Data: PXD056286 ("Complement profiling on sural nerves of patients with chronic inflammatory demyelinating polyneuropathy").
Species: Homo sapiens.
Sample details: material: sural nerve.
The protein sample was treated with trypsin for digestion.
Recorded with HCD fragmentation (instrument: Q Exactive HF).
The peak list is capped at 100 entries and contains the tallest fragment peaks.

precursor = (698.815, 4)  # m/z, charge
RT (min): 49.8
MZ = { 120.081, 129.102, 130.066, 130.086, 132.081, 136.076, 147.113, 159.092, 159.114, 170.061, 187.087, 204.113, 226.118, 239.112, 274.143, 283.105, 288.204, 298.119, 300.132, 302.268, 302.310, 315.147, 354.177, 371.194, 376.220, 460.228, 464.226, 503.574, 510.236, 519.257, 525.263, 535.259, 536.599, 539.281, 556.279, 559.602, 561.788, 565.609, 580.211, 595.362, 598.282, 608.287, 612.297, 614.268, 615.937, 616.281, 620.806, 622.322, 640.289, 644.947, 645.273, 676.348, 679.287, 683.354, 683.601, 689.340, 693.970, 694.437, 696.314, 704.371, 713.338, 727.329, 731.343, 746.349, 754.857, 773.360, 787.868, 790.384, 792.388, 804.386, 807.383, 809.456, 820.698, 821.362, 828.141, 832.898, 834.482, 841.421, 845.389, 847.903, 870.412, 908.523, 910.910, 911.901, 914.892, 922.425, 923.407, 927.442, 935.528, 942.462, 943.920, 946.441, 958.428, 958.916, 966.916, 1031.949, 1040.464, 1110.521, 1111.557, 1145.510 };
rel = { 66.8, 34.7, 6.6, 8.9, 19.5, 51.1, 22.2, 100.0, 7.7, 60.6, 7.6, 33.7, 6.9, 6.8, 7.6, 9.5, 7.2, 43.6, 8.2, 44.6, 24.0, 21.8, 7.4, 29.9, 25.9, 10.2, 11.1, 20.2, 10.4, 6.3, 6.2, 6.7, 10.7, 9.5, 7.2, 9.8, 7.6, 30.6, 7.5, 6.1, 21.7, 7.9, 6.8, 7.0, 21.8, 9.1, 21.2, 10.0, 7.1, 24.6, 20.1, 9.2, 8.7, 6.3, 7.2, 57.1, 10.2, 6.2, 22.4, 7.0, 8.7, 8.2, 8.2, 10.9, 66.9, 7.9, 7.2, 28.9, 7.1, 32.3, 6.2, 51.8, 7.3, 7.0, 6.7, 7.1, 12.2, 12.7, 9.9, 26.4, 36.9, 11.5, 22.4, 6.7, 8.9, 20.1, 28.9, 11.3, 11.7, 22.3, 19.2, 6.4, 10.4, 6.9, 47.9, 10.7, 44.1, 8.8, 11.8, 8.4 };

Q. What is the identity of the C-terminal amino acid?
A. The residue is lysine (K).

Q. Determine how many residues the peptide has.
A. Its length is 23 residues.

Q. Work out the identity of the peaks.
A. 147.11 -> y1; 376.22 -> y3; 539.28 -> y4; 676.35 -> y5; 226.12 -> y5^3; 790.38 -> y6; 927.44 -> y7; 464.23 -> y7^2; 1111.56 -> y9; 556.28 -> y9^2; 371.19 -> y9^3; 620.81 -> y10^2; 689.34 -> y11^2; 754.86 -> y12^2; 503.57 -> y12^3; 804.39 -> y13^2; 536.60 -> y13^3; 847.90 -> y14^2; 565.61 -> y14^3; 923.41 -> y15^2; 615.94 -> y15^3; 966.92 -> y16^2; 644.95 -> y16^3; 1040.46 -> y17^2; 693.97 -> y17^3; 315.15 -> b2; 614.27 -> b5; 713.34 -> b6; 129.10 -> y1-18; 130.09 -> y1-17; 773.36 -> y6-17; 612.30 -> y10-17^2; 746.35 -> y12-17^2; 914.89 -> y15-17^2; 1031.95 -> y17-17^2; 298.12 -> b2-17; 696.31 -> b6-17; 300.13 -> QGN internal; 120.08 -> immonium F; 136.08 -> immonium Y; 159.09 -> immonium W

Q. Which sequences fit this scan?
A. {"WQQGNVFSC(triox)SVMHEALHNHYTQK": "fairly confident"}